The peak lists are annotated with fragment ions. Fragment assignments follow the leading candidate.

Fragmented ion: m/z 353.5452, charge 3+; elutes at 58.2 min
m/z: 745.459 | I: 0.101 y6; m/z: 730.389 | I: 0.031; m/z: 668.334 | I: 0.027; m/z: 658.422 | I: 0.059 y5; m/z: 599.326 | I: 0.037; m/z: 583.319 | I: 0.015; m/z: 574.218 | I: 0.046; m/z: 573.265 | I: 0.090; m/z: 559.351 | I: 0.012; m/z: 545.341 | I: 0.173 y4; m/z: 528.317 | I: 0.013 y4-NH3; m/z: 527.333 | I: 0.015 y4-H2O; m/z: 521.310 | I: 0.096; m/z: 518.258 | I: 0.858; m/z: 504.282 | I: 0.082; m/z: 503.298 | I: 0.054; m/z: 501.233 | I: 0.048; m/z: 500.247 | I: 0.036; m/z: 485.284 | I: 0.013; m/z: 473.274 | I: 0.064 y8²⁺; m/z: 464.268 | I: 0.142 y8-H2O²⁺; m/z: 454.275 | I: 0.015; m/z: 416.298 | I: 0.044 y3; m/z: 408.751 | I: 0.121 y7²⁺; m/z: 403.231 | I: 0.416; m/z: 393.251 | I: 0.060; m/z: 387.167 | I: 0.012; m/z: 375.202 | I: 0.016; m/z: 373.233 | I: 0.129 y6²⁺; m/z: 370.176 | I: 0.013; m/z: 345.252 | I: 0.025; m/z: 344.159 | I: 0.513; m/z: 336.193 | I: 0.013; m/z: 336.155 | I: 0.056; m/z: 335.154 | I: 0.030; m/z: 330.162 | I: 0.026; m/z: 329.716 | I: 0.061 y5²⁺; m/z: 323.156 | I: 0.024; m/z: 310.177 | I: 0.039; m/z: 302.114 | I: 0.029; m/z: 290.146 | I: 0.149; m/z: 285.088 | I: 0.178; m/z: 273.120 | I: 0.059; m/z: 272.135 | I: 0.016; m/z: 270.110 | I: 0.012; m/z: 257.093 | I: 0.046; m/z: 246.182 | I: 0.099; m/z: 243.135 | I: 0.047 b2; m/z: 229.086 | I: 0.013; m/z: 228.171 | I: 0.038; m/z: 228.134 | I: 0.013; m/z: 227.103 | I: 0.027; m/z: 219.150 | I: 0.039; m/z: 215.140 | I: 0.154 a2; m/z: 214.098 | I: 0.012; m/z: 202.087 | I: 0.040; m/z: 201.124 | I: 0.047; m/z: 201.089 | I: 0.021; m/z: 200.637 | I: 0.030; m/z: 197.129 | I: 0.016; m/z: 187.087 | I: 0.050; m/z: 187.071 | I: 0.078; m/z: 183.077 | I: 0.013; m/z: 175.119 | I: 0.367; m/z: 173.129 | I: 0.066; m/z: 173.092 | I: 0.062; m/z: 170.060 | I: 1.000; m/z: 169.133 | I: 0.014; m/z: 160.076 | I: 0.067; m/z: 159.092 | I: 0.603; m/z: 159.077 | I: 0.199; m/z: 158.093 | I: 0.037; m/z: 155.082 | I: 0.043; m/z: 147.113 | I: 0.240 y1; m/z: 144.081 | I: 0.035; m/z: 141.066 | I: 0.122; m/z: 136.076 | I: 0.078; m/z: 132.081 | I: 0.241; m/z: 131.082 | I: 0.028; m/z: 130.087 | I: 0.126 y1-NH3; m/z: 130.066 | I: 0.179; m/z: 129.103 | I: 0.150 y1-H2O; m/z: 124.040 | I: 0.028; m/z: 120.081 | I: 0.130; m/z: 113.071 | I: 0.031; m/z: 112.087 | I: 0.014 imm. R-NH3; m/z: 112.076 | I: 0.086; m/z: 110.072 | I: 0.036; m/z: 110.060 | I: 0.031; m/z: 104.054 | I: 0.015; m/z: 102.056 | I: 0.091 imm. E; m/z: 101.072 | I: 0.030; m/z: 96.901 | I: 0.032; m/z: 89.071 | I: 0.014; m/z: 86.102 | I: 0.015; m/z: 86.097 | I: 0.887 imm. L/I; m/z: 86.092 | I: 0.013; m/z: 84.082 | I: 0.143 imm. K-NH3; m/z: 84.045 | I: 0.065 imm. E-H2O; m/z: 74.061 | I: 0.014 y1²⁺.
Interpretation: LEASIERIK (almost certain)
Modified residues: none
Bonds covered: 7 of 8
Order not fixed by the main ion series: R7-I8

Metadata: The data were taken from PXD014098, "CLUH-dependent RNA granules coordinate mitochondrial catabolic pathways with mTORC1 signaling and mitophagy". Organism(s): Mus musculus. Conditions of this sample: material: primary hepatocytes; genotype: liver-specific Cluh knockout. Digestion protease: trypsin. Spectra were acquired by HCD fragmentation; the instrument was Q Exactive.